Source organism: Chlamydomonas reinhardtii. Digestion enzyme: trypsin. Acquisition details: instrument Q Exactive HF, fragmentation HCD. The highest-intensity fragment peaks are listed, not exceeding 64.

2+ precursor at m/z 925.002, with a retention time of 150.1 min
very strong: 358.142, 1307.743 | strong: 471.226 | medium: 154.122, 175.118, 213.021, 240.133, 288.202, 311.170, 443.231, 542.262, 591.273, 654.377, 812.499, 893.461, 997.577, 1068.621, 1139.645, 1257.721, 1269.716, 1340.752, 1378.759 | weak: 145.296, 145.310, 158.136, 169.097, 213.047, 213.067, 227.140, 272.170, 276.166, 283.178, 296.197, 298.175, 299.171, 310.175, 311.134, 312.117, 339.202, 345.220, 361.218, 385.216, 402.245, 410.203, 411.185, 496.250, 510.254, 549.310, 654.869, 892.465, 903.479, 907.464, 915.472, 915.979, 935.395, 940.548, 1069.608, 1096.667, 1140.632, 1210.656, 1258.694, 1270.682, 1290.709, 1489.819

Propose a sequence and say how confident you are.
[Gln->pyro-Glu]-QVM[Oxidation]LAPAAAGQPLQLSVR
Probability correct: 0.99

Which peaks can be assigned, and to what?
internal AP	169.097
y1	175.118
internal APA	240.133
internal APAA	311.170
internal QPL	339.202
b3	358.142
y3	361.218
a4	443.231
b4	471.226
internal PAAAGQ	496.250
b5	542.262
y13^2+	654.377
y7	812.499
y8	940.548
y9	997.577
y10	1068.621
y11	1139.645
y13-NH3	1290.709
y13	1307.743
y14	1378.759

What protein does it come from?
Uncharacterized protein (CHLRE_02g106900v5, A0A2K3E2N7), residues 468 to 485.

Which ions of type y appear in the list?
y1, y3, y7, y8, y9, y10, y11, y13 and y14.

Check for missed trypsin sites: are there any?
Zero missed sites.